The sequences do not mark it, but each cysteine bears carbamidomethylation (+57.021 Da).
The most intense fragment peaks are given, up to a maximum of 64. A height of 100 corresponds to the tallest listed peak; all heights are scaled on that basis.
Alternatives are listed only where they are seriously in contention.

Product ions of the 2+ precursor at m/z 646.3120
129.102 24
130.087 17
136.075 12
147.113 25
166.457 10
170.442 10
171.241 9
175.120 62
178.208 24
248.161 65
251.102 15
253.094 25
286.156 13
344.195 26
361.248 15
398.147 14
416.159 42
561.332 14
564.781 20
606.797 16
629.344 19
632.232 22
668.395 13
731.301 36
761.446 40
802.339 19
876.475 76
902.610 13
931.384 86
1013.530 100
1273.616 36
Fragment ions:
147.113 y1 +K
248.161 y2 +T
361.248 y3 +I
561.332 y5 +AE
761.446 y7 +TV
876.475 y8 +D
1013.530 y9 +H
564.781 y10²⁺ +D
416.159 b3 +YDH
632.232 b5 +DT
731.301 b6 +V
802.339 b7 +A
931.384 b8 +E
129.102 y1-H2O
130.087 y1-NH3
398.147 b3-H2O
251.102 a2
253.094 internal DH
136.075 Imm-Y
Hits:
1) YDHDTVAEITK: 99%
Monoisotopic mass: 1290.6092 Da
Mass error: +0.2 ppm
Matched intensity: 73%
Protein match: Arrestin domain-containing protein 17-like isoform X1 (LOC113503511, A0A7E5WKM4)
Location: 236-246
Protein's organism: Trichoplusia ni
Stretches of unproven order: none

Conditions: Species listed for the study: Spodoptera frugiperda and Trichoplusia ni. The sample: strain: High Five; material: cells; extract: tryptic peptides, high pH reversed-phase prefractionated; method: MaxQuant Andromeda peak list, HCD FTMS. enzyme=trypsin. These are deconvoluted peaks, so an ion of higher charge, the precursor included, can appear at its 1+ m/z.